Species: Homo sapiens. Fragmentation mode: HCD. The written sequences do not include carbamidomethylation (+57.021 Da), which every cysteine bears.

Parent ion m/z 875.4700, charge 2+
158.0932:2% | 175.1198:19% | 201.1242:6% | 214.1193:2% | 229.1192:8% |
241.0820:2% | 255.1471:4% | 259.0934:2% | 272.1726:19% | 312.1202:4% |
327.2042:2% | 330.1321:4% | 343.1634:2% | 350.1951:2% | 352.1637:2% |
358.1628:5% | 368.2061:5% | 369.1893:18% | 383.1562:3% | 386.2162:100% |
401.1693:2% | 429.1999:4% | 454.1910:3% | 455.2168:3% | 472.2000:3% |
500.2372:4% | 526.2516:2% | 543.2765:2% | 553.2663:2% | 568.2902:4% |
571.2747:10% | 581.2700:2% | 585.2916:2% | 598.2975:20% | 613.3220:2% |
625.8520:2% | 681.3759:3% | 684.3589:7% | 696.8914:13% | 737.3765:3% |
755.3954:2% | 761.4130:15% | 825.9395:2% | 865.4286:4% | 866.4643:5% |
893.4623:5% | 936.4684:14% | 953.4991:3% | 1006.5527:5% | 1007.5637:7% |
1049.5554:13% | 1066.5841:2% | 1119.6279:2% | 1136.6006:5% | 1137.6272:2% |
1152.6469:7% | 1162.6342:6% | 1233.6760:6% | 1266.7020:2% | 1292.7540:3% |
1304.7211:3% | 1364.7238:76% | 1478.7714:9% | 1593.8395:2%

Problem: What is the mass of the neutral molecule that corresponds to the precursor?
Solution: That works out to 1748.925 Da: (m/z − 1.00728) × 2.

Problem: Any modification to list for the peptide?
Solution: No.

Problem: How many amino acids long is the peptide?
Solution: 16 residues.

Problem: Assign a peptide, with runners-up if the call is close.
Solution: {"VEEAAAIIAQRPDNPR": 0.99}

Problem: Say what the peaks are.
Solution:
y1 +R: 175.1198
y2 +P: 272.1726
y3 +N: 386.2162
y5 +PD: 598.2975
y8 +AQR: 953.4991
y9 +I: 1066.5841
y11^2 +AI: 625.8520
y13^2 +AA: 696.8914
y14^2 +E: 761.4130
y15^2 +E: 825.9395
b2 +VE: 229.1192
b3 +E: 358.1628
b4 +A: 429.1999
b5 +A: 500.2372
b6 +A: 571.2747
b7 +I: 684.3589
b11: 1152.6469
b13 +PD: 1364.7238
b14 +N: 1478.7714
y1-17: 158.0932
y2-17: 255.1471
y3-18: 368.2061
y3-17: 369.1893
y5-17: 581.2700
y6-17: 737.3765
y7-17: 865.4286
y8-17: 936.4684
y9-17: 1049.5554
y10-17: 1162.6342
y11-17: 1233.6760
y12-17: 1304.7211
b6-18: 553.2663
a2: 201.1242
a6: 543.2765
prec-18^2: 866.4643
int AAA: 214.1193
int EE-18: 241.0820
int EE: 259.0934
int EEA-18: 312.1202
int AAAI: 327.2042
int EEA: 330.1321
int EAAA: 343.1634
int EEAA: 401.1693

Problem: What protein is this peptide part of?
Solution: Drebrin (DBN1, Q16643), residues 276 to 291.